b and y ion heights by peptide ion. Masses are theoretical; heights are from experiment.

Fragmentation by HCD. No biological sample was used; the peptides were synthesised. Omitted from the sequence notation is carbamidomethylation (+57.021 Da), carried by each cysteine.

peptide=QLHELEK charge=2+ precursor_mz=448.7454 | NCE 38
147.11 999 y1
276.16 471 y2
311.17 33 b5++
389.24 326 y3
508.25 990 b4
621.34 157 b5
750.38 44 b6

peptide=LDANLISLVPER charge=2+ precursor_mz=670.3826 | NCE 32
175.12 202 y1
229.12 295 b2
300.16 144 b3
304.16 20 y2
401.21 601 y3
414.20 354 b4
500.28 285 y4
527.28 245 b5
613.37 198 y5
640.37 82 b6
700.40 999 y6
813.48 679 y7
926.57 174 y8
1040.61 92 y9
1111.65 52 y10

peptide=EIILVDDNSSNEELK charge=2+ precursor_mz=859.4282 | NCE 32
147.11 51 y1
243.13 999 b2
260.20 42 y2
356.22 634 b3
389.24 62 y3
469.30 164 b4
518.28 59 y4
632.33 85 y5
719.36 103 y6
806.39 139 y7
920.43 202 y8
1035.46 243 y9
1150.49 932 y10
1249.55 685 y11
1362.64 425 y12
1475.72 133 y13

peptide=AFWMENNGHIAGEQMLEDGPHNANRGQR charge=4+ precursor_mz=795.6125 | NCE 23
175.12 51 y1
219.11 170 b2
405.19 140 b3
553.78 250 y10++
611.30 37 y11++
665.28 27 b5
675.82 120 y12++
732.36 64 y13++
763.03 38 y21+++
797.88 38 y14++
801.04 26 y22+++
839.06 72 y23+++
882.07 155 y24+++
925.75 220 y25+++
926.43 999 y16++
940.75 30 b25+++
954.94 50 y17++
987.78 159 y26+++
990.46 132 y18++
1144.04 32 y21++